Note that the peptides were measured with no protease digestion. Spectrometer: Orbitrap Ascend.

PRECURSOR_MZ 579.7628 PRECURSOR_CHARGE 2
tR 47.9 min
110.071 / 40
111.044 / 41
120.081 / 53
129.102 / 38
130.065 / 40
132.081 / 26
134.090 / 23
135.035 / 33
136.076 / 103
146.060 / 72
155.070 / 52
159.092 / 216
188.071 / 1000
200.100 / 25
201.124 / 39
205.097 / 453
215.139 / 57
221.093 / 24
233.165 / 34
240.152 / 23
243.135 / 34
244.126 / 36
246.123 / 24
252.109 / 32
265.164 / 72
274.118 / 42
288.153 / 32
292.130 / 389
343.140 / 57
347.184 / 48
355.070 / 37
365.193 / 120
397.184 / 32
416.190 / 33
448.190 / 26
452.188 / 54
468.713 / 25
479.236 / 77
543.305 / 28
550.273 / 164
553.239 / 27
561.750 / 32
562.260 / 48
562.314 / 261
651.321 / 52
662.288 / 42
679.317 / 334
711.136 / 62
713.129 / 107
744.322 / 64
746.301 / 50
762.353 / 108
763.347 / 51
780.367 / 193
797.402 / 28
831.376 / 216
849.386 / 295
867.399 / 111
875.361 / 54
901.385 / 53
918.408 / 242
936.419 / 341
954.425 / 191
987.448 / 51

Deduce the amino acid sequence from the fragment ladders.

The precursor sits at m/z 579.7628 with charge 2+, so the neutral mass is 1157.511 Da.

b ladder from the N-terminus, baseline proton = 1.007:
b(n) 365.193: +364.186 = residues not identified by this step
b(n) 479.236: +114.043 = N
b(n) 550.273: +71.037 = A
b(n) 679.317: +129.044 = E
b(n) 780.367: +101.050 = T
b(n) 867.399: +87.032 = S
b(n) 954.425: +87.026 = S
Delta mass, final b ion to full peptide (MH+ minus water): 186.08 = W

From these steps alone: <364.186>NAETSSW.

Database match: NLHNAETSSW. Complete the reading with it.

364.186 = NLH (calculated 364.186)
Total: 1157.510 Da calculated, 1157.511 Da from the precursor.

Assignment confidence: 99%
Matched peaks:
m/z 110.071: H immonium
m/z 159.092: W immonium
m/z 205.097: y1
m/z 252.109: int. HN
m/z 274.118: y2-18
m/z 292.130: y2
m/z 347.184: b3-18
m/z 365.193: b3
m/z 452.188: int. HNAE
m/z 468.713: b9-18^2
m/z 479.236: b4
m/z 550.273: b5
m/z 651.321: a6
m/z 662.288: b6-17
m/z 679.317: b6
m/z 762.353: b7-18
m/z 780.367: b7
m/z 849.386: b8-18
m/z 867.399: b8
m/z 936.419: b9-18
m/z 954.425: b9